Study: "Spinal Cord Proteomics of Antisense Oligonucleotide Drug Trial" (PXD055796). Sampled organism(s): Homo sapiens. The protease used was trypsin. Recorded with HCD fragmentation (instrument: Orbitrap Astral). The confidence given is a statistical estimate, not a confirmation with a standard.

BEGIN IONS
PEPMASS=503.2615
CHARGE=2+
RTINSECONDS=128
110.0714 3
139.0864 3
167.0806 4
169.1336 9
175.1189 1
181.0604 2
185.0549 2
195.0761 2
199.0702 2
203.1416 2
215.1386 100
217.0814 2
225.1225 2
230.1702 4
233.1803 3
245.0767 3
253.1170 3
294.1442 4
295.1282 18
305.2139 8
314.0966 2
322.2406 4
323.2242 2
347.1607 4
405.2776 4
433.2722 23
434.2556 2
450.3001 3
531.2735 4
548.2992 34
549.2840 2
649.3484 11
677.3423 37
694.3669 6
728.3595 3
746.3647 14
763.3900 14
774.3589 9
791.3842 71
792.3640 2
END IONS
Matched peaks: 215.1386 = y2, 434.2556 = b1, 548.2992 = b3, 791.3842 = b5, 774.3589 = b5-NH3, 763.3900 = a5, 305.2139 = tag ion
Sequences that fit:
1) [TMTpro]-EGGQDVP [0.65]
Measured neutral mass: 1004.508 Da